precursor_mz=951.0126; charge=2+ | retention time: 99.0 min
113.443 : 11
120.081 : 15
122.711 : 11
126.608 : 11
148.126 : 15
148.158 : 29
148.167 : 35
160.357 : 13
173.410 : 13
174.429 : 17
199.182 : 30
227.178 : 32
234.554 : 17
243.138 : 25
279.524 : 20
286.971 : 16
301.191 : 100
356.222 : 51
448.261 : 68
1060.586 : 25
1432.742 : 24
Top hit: LLEIEDQLEEAAVFPGK (90%)
Modified residues: none
Molecular formula: C86H137N19O29
Precursor error: +14.6 ppm
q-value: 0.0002
Residues the ladder does not order: I4-Q7, L8-V13, P15-K17
Ion assignments: immonium F 120.081, a2 199.182, b2 227.178, int LE 243.138, y3 301.191, b3 356.222, y4 448.261, y10 1060.586

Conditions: Proteins were cut into peptides with trypsin. Recorded with HCD fragmentation (instrument: Orbitrap Fusion).